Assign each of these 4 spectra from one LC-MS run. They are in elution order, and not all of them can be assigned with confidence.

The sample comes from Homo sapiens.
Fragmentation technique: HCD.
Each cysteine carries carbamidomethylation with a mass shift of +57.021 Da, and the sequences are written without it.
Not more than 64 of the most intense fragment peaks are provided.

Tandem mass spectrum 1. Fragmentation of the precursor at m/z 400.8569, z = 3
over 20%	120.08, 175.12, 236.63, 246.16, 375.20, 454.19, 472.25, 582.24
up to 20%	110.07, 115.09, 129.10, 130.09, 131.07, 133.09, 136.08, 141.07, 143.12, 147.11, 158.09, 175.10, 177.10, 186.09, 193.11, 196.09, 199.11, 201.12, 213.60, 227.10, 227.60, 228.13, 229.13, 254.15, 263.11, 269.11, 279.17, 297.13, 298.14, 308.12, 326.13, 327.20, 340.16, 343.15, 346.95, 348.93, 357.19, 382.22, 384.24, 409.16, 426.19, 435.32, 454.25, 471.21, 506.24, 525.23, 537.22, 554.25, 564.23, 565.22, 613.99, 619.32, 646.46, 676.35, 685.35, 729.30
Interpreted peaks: 175.12 y1 +R | 246.16 y2 +A | 375.20 y3 +E | 472.25 y4 +P | 236.63 y4++ | 619.32 y5 +F | 269.11 b2 +HM | 326.13 b3 +G | 454.19 b4 +Q | 227.60 b4++ | 525.23 b5 +A | 263.11 b5++ | 582.24 b6 +G | 158.09 y1-NH3 | 229.13 y2-NH3 | 357.19 y3-H2O | 308.12 b3-H2O | 564.23 b6-H2O | 565.22 b6-NH3 | 426.19 a4 | 554.25 a6 | 186.09 internal GQ | 199.11 internal PE-CO | 227.10 internal PE | 298.14 internal PEA | 110.07 Imm-H | 120.08 Imm-F
Best hit: HMGQAGFPEAR (prob. 99%)
Mods: none
Theoretical neutral mass: 1199.5506 Da
Precursor mass error: -1.4 ppm
Explained intensity: 82%
From protein: G protein-coupled receptor kinase 6 (GRK6, P43250)

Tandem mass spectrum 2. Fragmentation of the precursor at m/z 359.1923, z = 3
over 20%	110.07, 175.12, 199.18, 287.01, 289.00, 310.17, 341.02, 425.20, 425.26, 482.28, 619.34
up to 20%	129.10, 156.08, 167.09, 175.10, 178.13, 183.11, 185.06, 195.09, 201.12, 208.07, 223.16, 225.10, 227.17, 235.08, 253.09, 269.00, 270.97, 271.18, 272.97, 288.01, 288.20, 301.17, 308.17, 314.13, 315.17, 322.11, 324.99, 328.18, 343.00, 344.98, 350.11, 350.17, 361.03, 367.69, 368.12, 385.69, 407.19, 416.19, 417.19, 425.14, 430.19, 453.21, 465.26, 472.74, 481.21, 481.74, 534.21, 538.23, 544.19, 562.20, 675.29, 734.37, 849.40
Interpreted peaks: 175.12 y1 +R | 288.20 y2 +I | 425.26 y3 +H | 482.28 y4 +G | 619.34 y5 +H | 310.17 y5++ | 734.37 y6 +D | 367.69 y6++ | 849.40 y7 +D | 425.20 y7++ | 481.74 y8++ +L | 227.17 b2 +LL | 271.18 y2-NH3 | 465.26 y4-NH3 | 416.19 y7-H2O++ | 472.74 y8-H2O++ | 199.18 a2 | 167.09 internal HG-CO | 195.09 internal HG | 225.10 internal DH-CO | 253.09 internal DH | 308.17 internal GHI | 368.12 internal DDH | 425.14 internal DDHG | 481.21 internal LDDH | 110.07 Imm-H
Best hit: LLDDHGHIR (prob. 99%)
Mods: none
Theoretical neutral mass: 1074.5570 Da
Precursor mass error: -1.8 ppm
Explained intensity: 66%
From protein: G protein-coupled receptor kinase 6 (GRK6, P43250)

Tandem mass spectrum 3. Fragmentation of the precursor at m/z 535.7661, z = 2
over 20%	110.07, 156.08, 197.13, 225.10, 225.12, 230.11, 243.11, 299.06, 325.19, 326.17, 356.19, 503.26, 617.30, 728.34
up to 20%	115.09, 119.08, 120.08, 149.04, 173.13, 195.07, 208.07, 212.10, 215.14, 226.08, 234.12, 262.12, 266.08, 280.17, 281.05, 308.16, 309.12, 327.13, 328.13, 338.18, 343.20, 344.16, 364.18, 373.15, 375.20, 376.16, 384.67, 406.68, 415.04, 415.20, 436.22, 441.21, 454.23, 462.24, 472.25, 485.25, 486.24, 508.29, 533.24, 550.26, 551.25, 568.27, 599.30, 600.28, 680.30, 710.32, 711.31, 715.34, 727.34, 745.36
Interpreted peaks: 156.08 y1 +H | 243.11 y2 +S | 356.19 y3 +L | 503.26 y4 +F | 617.30 y5 +N | 745.36 y6 +Q | 225.12 b2 +(pyro)-QL | 326.17 b3 +T | 454.23 b4 +Q | 568.27 b5 +N | 715.34 b6 +F | 225.10 y2-H2O | 338.18 y3-H2O | 485.25 y4-H2O | 599.30 y5-H2O | 600.28 y5-NH3 | 727.34 y6-H2O | 728.34 y6-NH3 | 364.18 y6-H2O++ | 415.20 y7-NH3++ | 308.16 b3-H2O | 436.22 b4-H2O | 550.26 b5-H2O | 551.25 b5-NH3 | 197.13 a2 | 212.10 internal TQ-H2O | 215.14 internal LT | 230.11 internal TQ | 234.12 internal NF-CO | 262.12 internal NF | 325.19 internal LTQ-H2O | 343.20 internal LTQ | 344.16 internal TQN | 375.20 internal NFL | 462.24 internal NFLS | 110.07 Imm-H | 120.08 Imm-F
Best hit: (pyro)-QLTQNFLSH (prob. 99%)
Mods: cyclisation to pyroglutamate on the N-terminus
Theoretical neutral mass: 1069.5193 Da
Precursor mass error: -1.5 ppm
Explained intensity: 78%
From protein: G protein-coupled receptor kinase 6 (GRK6, P43250)

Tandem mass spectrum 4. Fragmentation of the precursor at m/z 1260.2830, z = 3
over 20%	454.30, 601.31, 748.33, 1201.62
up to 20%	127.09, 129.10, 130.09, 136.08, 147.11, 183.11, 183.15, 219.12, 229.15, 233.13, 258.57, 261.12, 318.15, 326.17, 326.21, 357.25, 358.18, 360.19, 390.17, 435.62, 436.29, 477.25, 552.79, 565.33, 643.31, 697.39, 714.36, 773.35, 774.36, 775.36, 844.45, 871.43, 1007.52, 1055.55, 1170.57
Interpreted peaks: 643.31 b6-H2O | 183.15 a2 | 136.08 Imm-Y
Best hit: LPYGTEVDIWSLGIM(ox)VIEMIDGEPPYFNEPPLQ (prob. 30%); alternatively LPYGTEVDIWSLGIMVIEM(ox)IDGEPPYFNEPPLQ (prob. 30%); alternatively RSNSTTQVSQPRSGSPRPTEPTDFLMLFEGSPSGK (prob. 10%)